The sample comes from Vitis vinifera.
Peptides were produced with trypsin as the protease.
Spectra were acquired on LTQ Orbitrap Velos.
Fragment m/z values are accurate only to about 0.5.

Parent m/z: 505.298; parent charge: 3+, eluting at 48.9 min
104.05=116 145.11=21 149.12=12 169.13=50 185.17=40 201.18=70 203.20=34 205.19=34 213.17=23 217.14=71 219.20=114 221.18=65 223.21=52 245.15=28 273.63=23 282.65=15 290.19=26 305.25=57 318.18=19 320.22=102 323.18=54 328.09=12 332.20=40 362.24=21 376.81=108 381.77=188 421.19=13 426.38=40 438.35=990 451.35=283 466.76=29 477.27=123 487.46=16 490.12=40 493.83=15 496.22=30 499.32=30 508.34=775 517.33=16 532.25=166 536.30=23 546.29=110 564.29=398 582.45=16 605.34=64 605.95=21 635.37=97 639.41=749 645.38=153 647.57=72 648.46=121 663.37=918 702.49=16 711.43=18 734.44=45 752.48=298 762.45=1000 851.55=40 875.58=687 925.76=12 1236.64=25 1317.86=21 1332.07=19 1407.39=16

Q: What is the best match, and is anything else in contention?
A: [iTRAQ8plex]-GDSVVLMGK[iTRAQ8plex]
ID confidence: 99%
Other possibilities: none in contention

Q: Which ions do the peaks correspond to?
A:
imm. M	104.05
y3++	320.22
b4-H2O++	323.18
b4++	332.20
b1	362.24
y4++	376.81
b5++	381.77
y5++	426.38
b6++	438.35
y1	451.35
b2	477.27
precursor-H2O+++	499.32
y2	508.34
b8++	532.25
a3	536.30
b3-H2O	546.29
b3	564.29
a4	635.37
y3	639.41
b4-H2O	645.38
b4	663.37
y4	752.48
b5	762.45
y5	851.55
b6	875.58

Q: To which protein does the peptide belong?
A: 60S acidic ribosomal protein P0 (VitviT2T_019414, A0ABY9D1A6), residues 50 to 58 (other genes whose proteins hold it: 4).

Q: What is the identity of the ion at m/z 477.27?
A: The ion at m/z 477.27 is b2, corresponding to the first 2 residues (GD), charge 1+.

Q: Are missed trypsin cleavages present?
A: Missed sites: 0.